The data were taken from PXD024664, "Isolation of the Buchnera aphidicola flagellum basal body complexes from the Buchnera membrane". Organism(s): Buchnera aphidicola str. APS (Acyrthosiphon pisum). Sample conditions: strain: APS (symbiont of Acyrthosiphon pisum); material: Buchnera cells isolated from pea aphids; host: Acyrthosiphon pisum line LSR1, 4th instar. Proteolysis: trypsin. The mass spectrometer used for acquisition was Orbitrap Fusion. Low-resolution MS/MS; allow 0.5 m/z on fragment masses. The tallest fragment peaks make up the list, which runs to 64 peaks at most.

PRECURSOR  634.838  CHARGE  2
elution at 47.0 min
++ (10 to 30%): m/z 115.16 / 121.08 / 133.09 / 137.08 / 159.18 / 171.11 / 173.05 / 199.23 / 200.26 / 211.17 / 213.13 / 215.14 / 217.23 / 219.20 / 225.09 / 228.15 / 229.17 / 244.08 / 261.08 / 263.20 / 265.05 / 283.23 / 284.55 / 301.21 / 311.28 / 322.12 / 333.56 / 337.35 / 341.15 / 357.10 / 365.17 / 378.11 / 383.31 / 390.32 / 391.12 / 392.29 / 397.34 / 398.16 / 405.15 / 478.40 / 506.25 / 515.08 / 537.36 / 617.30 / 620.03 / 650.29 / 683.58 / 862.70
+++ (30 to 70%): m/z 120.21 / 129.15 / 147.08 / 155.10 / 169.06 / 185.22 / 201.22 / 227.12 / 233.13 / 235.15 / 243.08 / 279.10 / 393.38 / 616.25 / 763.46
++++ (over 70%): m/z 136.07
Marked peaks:
immonium F 120.21
y1-H2O 129.15
y1 147.08
immonium W 159.18
b2-H2O 261.08
b2 279.10
y3 390.32
b4 506.25
y4 537.36
y5 650.29
y6 763.46
y7 862.70
Likeliest peptide: YDQVLLFGWK
Estimated confidence: almost certain
PTMs: none
Intensity explained: 19%
Cleavages seen: 7 of 9
Measured neutral mass: 1267.661 Da
Residues whose order the peaks leave open: Y1-D2, G8-W9